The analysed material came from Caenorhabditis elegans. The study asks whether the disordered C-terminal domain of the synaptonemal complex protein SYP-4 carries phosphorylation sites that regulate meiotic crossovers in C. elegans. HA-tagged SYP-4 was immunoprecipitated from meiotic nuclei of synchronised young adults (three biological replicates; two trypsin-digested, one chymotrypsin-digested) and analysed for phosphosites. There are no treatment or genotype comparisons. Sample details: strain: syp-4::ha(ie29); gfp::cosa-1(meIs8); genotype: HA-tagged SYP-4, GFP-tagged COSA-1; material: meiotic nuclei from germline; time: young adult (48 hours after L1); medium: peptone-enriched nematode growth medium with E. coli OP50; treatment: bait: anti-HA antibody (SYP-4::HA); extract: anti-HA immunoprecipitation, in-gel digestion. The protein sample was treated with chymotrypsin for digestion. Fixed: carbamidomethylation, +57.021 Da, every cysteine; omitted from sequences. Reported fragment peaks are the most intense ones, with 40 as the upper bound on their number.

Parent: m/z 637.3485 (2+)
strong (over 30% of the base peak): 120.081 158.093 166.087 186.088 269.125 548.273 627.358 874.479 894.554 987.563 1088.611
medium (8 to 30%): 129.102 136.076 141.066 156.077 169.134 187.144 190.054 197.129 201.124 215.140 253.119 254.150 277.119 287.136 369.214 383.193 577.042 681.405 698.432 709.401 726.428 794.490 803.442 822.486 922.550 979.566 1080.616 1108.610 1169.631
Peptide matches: {"NATIARVPVGEF": 0.99}
Mods: none; Chemical formula: C57H92N16O17; Mass error: -0.1 ppm; Explained intensity: 83%; Cleavages seen: 9 of 11; From protein: High mobility group protein hmg-12 (hmg-12, G5EDQ2); Residues: 38-49; Protein's organism: Caenorhabditis elegans; Observed mass: 1272.682 Da
Assigned peaks: 120.081 [imm. F], 158.093 [a2], 166.087 [y1], 169.134 [int. VP-CO], 186.088 [b2], 187.144 [int. TI-CO], 197.129 [int. VP], 215.140 [int. TI], 254.150 [int. PVG], 269.125 [b3-H2O], 277.119 [y2-H2O], 287.136 [b3], 383.193 [b4-NH3], 548.273 [y5], 627.358 [b6], 698.432 [a7], 709.401 [b7-NH3], 726.428 [b7], 803.442 [y7], 874.479 [y8], 894.554 [a9], 922.550 [b9], 979.566 [b10], 987.563 [y9], 1080.616 [a11], 1088.611 [y10], 1108.610 [b11]